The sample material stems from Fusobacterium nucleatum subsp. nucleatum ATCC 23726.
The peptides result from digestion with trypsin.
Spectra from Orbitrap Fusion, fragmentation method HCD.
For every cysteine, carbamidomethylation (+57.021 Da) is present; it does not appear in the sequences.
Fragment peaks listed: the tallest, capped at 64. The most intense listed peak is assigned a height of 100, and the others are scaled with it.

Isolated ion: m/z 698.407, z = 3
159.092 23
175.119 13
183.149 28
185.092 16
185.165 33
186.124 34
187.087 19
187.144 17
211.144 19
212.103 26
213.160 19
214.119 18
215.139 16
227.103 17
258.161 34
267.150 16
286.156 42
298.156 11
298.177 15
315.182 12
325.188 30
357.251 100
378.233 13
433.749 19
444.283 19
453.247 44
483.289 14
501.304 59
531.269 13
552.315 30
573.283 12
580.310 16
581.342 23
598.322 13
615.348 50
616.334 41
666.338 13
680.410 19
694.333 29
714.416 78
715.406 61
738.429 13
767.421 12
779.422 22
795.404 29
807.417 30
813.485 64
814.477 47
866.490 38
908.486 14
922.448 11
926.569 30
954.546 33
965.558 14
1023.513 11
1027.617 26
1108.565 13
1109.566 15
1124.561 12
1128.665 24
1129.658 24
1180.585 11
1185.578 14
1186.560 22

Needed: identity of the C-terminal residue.
Residue: lysine (K).

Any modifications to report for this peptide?
No.

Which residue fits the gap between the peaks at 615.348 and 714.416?
Gap: 99.068 | Match: valine (V) | Residue mass: 99.068

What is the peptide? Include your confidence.
VWKPNLQVTTLVVNGSPIK
Reliability: 0.99
Other possibilities: none in contention

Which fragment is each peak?
imm(W) at 159.092, a2 at 258.161, b2 at 286.156, int. SPI at 298.177, int. PNL at 325.188, y3 at 357.251, b7 2+ at 433.749, y4 at 444.283, int. PNLQ at 453.247, y5 at 501.304, int. PNLQV at 552.315, y6-NH3 at 598.322, y6 at 615.348, y7 at 714.416, b6 at 738.429, y8 at 813.485, b7 at 866.490, y9 at 926.569, b8 at 965.558, y10 at 1027.617, y11 at 1128.665

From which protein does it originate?
Large ribosomal subunit protein bL28 (rpmB, Q8RDR9), residues 27 to 45.

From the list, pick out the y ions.
y3, y4, y5, y6, y7, y8, y9, y10 and y11.